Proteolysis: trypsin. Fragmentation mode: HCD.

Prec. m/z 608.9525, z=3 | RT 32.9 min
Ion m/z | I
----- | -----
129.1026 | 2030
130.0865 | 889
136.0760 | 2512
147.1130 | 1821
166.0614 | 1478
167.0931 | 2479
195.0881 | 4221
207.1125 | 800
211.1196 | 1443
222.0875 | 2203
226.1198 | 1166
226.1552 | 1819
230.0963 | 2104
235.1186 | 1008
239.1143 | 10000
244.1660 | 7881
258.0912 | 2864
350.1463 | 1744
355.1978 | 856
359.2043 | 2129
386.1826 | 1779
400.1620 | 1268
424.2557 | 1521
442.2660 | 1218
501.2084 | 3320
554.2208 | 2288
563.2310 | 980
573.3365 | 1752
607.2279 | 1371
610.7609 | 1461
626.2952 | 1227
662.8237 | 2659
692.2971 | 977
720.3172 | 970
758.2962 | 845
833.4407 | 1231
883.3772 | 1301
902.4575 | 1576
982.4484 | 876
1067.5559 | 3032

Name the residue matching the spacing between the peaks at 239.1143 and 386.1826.
Observed 147.0683, residue mass 147.0684, matched to phenylalanine (F).

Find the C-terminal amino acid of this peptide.
K (lysine).

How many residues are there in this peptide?
The peptide has 15 residues.

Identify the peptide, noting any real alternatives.
THFDPC(cam)PHDLYPTPK, probability 99%

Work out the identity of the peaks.
ion	m/z
y1	147.1130
y2	244.1660
y4	442.2660
y7	833.4407
y9	1067.5559
y11 2+	662.8237
b2	239.1143
b3	386.1826
b4	501.2084
b6	758.2962
b9 2+	554.2208
b10 2+	610.7609
b11 2+	692.2971
y1-H2O	129.1026
y1-NH3	130.0865
y2-H2O	226.1552
y4-H2O	424.2557
a2	211.1196
internal PC(cam)-CO	230.0963
internal PH	235.1186
internal PC(cam)	258.0912
internal PHD	350.1463
internal HFD	400.1620
internal PC(cam)PHD	607.2279
internal PHDLY	626.2952
internal PC(cam)PHDL	720.3172
Y immonium	136.0760

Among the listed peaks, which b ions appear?
b2, b3, b4, b6, b9, b10 and b11.

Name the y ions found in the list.
y1, y2, y4, y7, y9 and y11.

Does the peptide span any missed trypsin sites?
There are none.